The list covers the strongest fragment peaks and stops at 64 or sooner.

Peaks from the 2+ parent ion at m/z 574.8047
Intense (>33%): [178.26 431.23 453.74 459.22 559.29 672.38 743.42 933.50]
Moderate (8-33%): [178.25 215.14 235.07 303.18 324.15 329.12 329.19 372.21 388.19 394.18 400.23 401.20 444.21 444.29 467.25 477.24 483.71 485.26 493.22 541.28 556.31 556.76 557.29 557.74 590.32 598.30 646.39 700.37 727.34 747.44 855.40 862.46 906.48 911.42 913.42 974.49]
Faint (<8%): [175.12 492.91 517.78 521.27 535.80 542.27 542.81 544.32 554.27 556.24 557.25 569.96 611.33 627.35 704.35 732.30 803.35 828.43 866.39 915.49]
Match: ELYALQQQR - 0.99
Formula: C50H81N15O16
Monoisotopic mass: 1147.5986 Da
Precursor error: -3.2 ppm
Explained intensity: 51%
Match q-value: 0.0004
Taxon: Homo sapiens
Neutral mass: 1147.595 Da
Residues the ladder does not order: E1-L2
Assignments:
175.12 y1
215.14 a2
303.18 y2
372.21 y6++
388.19 b3-H2O
431.23 y3
453.74 y7++
459.22 b4-H2O
477.24 b4
541.28 y4-H2O
542.27 y4-NH3
559.29 y4
590.32 b5
672.38 y5
700.37 b6-H2O
743.42 y6
828.43 b7-H2O
906.48 y7
974.49 b8

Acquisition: Origin (species): Homo sapiens. Conditions of this sample: material: brain tumor tissue; clinical group: medulloblastoma; extract: HLA class I immunoprecipitation (W6/32). No enzymatic digestion preceded the measurement of these peptides. The instrument in this experiment was Orbitrap Fusion Lumos; ions were fragmented by CID.